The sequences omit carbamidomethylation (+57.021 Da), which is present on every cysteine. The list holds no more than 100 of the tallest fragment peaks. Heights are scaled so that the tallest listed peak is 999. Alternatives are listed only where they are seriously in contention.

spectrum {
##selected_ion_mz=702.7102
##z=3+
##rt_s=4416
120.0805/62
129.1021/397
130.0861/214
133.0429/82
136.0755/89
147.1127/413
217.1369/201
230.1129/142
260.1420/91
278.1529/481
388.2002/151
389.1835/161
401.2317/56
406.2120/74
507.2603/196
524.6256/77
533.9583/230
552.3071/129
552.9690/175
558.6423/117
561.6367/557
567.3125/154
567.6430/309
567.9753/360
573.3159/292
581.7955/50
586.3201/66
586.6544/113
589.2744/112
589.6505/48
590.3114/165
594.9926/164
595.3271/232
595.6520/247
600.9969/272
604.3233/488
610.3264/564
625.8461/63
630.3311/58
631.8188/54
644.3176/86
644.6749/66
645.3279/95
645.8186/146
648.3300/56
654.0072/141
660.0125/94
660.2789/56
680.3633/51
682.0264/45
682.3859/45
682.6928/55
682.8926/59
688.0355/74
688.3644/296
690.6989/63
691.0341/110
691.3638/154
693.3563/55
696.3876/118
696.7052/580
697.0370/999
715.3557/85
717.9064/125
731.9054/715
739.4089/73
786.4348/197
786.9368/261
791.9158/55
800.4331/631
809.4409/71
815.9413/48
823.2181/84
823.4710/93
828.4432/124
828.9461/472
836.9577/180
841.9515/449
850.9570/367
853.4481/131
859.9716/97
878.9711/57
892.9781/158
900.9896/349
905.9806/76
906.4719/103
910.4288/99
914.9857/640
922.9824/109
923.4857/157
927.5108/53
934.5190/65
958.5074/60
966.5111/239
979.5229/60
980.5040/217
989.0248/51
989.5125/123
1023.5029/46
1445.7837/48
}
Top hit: MIRYCSVIRVIAHTQMK
Reliability: confident
Molecular formula: C91H156N28O23S3 | Bond coverage: 11 of 16 | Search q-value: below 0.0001 | Protein match: 60S ribosomal protein L3 (LOC113506956, A0A7E5WYP5) | Protein positions: 153-169 | Taxon: Trichoplusia ni | Observed mass: 2105.109 Da | Order taken from the database: M1-R3, Y4-V7
Labelled peaks: {"y1-H2O": 129.1021, "y1-NH3": 130.0861, "immonium C(cam)": 133.0429, "immonium Y": 136.0755, "y1": 147.1127, "a2": 217.1369, "int. TQ": 230.1129, "y2-H2O": 260.1420, "y2": 278.1529, "y3-H2O": 388.2002, "y3-NH3": 389.1835, "b3": 401.2317, "y3": 406.2120, "y4": 507.2603, "b9-NH3++": 581.7955, "b9++": 590.3114, "y5": 644.3176, "y12-H2O++": 682.8926, "b11++": 696.3876, "parent-H2O+++": 696.7052, "parent-NH3+++": 697.0370, "y6": 715.3557, "b12++": 731.9054, "b13-NH3++": 791.9158, "b13++": 800.4331, "y7": 828.4432, "b14-H2O++": 841.9515, "b14++": 850.9570, "y14++": 853.4481, "b15-H2O++": 905.9806, "b15-NH3++": 906.4719, "b7": 910.4288, "b15++": 914.9857, "y15-NH3++": 922.9824, "y15-NH3++ 13C": 923.4857, "y8": 927.5108, "y16-NH3++": 979.5229, "b16++": 980.5040, "b8": 1023.5029, "b12-NH3": 1445.7837}

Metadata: In terms of species, the sample is from Trichoplusia ni. Experimental condition: strain: High Five cells; material: purified recombinant human UBR4/KCMF1/CALM1 complex with copurified insect proteins; extract: HisTrap affinity and size-exclusion purification. The digesting enzyme was trypsin. Instrument = Orbitrap Exploris 480; fragmentation = HCD.